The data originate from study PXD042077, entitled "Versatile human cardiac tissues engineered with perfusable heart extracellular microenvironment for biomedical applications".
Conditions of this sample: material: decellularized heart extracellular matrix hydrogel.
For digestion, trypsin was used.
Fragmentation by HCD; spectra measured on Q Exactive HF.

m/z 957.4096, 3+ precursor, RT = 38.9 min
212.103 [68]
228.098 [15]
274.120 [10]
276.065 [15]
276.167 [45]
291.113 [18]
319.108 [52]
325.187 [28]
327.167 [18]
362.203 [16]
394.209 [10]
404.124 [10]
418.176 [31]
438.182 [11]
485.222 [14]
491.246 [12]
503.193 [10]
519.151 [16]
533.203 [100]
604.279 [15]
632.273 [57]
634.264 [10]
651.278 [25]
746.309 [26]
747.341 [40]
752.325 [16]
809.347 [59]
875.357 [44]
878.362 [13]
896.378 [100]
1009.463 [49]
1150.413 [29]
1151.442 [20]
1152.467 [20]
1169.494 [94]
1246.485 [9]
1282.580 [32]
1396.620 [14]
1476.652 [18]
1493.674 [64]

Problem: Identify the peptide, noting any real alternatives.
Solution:
1. [+57.0215]-TC[+57.0215]VDVNEC[+57.0215]DLNPNIC[+57.0215]LSGTC[+57.0215]ENTK, probability 90%

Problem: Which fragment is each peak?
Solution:
| m/z | ion |
|---|---|
| 362.20 | y3 |
| 491.25 | y4 |
| 651.28 | y5 |
| 752.33 | y6 |
| 809.35 | y7 |
| 896.38 | y8 |
| 1009.46 | y9 |
| 1169.49 | y10 |
| 1282.58 | y11 |
| 1396.62 | y12 |
| 1493.67 | y13 |
| 747.34 | y13^2+ |
| 319.11 | b2 |
| 418.18 | b3 |
| 533.20 | b4 |
| 632.27 | b5 |
| 746.31 | b6 |
| 875.36 | b7 |
| 1150.41 | b9 |
| 878.36 | y8-H2O |
| 1152.47 | y10-NH3 |
| 1476.65 | y13-NH3 |
| 291.11 | a2 |
| 604.28 | a5 |
| 212.10 | internal-NP |
| 274.12 | internal-IC[+57.0215] |
| 276.07 | internal-C[+57.0215]D |
| 325.19 | internal-LNP |
| 404.12 | internal-NEC[+57.0215] |
| 503.19 | internal-VNEC[+57.0215] |
| 519.15 | internal-NEC[+57.0215]D |